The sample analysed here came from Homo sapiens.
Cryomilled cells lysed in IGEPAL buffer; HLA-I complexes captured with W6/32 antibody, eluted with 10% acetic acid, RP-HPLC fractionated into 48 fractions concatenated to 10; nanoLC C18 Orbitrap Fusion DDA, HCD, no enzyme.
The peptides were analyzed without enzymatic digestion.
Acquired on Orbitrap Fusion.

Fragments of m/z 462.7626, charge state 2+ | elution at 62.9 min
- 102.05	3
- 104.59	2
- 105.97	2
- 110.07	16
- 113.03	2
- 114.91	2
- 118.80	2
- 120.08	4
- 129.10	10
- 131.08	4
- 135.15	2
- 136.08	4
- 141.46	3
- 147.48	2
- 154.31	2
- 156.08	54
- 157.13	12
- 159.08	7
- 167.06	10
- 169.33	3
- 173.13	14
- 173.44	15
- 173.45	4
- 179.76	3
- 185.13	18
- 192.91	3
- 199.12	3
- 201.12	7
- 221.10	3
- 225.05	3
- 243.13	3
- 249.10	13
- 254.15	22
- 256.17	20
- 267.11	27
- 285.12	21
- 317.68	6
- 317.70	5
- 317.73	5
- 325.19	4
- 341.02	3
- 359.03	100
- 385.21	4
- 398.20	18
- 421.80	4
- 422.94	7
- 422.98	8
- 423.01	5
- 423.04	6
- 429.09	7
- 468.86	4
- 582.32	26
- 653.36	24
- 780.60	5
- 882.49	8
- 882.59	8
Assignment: ASLAAILEH
Confidence: 99%
Modified residues: none; Theoretical neutral mass: 923.5076 Da; Matched intensity: 42%; Bonds covered: 6 of 8; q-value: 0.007; Taxon: Homo sapiens
Fragment ions: imm(E) = 102.05, imm(H) = 110.07, a2 = 131.08, y1 = 156.08, b2 = 159.08, b3-18 = 254.15, internal-LAA = 256.17, y2-18 = 267.11, y2 = 285.12, b4-18 = 325.19, y3 = 398.20, y5 = 582.32, y6 = 653.36